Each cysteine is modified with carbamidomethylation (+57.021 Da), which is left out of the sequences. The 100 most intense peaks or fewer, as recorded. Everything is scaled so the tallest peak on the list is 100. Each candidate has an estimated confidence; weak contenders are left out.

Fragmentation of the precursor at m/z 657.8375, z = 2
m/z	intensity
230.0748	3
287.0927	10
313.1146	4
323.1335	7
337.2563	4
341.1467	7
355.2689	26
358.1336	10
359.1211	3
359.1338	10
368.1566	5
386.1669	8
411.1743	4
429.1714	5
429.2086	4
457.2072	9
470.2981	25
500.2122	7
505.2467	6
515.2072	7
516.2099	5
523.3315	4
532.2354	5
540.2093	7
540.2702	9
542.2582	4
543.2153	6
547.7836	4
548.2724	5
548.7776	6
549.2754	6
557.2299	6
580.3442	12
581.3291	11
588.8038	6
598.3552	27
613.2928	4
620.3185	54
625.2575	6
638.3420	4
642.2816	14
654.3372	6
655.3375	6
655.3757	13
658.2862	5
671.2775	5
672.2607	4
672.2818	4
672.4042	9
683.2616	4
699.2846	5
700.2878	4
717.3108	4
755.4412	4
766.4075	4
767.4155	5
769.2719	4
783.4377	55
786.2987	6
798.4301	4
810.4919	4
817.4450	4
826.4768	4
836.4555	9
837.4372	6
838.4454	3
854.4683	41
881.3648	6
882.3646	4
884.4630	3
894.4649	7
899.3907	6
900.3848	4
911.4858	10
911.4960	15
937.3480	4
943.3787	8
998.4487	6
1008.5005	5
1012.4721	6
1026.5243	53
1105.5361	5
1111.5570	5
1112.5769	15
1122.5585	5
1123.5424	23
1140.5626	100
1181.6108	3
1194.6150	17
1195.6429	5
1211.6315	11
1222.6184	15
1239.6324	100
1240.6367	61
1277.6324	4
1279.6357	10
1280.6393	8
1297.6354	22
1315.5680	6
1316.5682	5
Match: KLLDQGQAGDNVG
Est. probability: 99%
Formula: C54H91N17O21
Share of listed intensity explained: 67%
Backbone bonds with an ion: 10 of 12
Protein's organism: Caulobacter vibrioides
Cleavage: one end was not made by the enzyme
Matched peaks:
m/z 230.07: internal-DN
m/z 337.26: b3-H2O
m/z 355.27: b3
m/z 358.13: internal-AGDN
m/z 386.17: y4-H2O
m/z 429.17: internal-DQGQ
m/z 470.30: b4
m/z 505.25: b10-NH3²⁺
m/z 515.21: y6-NH3
m/z 516.21: y6-NH3+i
m/z 532.24: y6
m/z 580.34: b5-H2O
m/z 581.33: b5-NH3
m/z 598.36: b5
m/z 620.32: b12²⁺
m/z 638.34: b6-NH3
m/z 642.28: y7-H2O
m/z 655.38: b6
m/z 717.31: y8
m/z 755.44: a7
m/z 766.41: b7-NH3
m/z 783.44: b7
m/z 826.48: a8
m/z 836.46: b8-H2O
m/z 837.44: b8-NH3
m/z 838.45: b8-NH3+i
m/z 854.47: b8
m/z 894.46: b9-NH3
m/z 911.50: b9
m/z 943.38: y10-NH3
m/z 1008.50: b10-H2O
m/z 1026.52: b10
m/z 1122.56: b11-H2O
m/z 1123.54: b11-NH3
m/z 1140.56: b11
m/z 1211.63: a12
m/z 1222.62: b12-NH3
m/z 1239.63: b12
m/z 1240.64: b12+i

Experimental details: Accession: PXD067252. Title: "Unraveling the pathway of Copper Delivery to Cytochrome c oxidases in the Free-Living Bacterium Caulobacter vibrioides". Sample species: Caulobacter vibrioides NA1000. Recorded for this sample: strain: NA1000; material: whole cells. Cleaved with trypsin. For these measurements the instrument was timsTOF Pro.